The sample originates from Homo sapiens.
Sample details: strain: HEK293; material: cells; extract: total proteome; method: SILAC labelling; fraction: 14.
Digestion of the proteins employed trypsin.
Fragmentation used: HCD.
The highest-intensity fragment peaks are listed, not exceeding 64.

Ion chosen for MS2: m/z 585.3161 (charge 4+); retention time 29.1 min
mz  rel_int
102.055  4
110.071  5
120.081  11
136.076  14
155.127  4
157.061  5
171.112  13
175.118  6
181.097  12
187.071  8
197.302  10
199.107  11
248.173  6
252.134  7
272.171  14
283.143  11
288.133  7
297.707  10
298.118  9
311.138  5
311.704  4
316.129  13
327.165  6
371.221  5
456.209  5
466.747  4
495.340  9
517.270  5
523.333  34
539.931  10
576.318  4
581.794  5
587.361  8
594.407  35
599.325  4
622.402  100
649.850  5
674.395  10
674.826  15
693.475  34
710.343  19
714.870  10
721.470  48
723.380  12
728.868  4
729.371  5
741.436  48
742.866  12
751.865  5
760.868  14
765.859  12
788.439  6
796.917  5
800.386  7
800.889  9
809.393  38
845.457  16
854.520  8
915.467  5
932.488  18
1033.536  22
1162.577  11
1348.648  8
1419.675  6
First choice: VRGPIVVPTAGEETSGNSGNLRK
Confidence in the match: 99%
Modified residues: none; Cleavages seen: 13 of 22; Protein: Cytosolic carboxypeptidase 1 (AGTPBP1, Q9UPW5); Position in protein: 452-474; Taxon: Homo sapiens; Order not fixed by the main ion series: V1-I5, G11-E12, G19-K23
Matched peaks:
102.06: imm E
120.08: b2-NH3 2+
171.11: PT-CO internal
181.10: PT-H2O internal
187.07: GE internal
199.11: PT internal
311.70: b6 2+
327.17: PTAG internal
456.21: PTAGE internal
466.75: y9 2+
495.34: a5
517.27: y10 2+
523.33: b5
539.93: y16 3+
581.79: y11 2+
587.36: y5
594.41: a6
622.40: b6
674.40: y6
674.83: y13 2+
693.48: a7
710.34: y14 2+
721.47: b7
751.87: y15-H2O 2+
760.87: y15 2+
788.44: y7
800.39: y16-H2O 2+
800.89: y16-H2O 2+ iso1
809.39: y16 2+
845.46: y8
915.47: y9-NH3
932.49: y9
1033.54: y10
1162.58: y11
1348.65: y13
1419.68: y14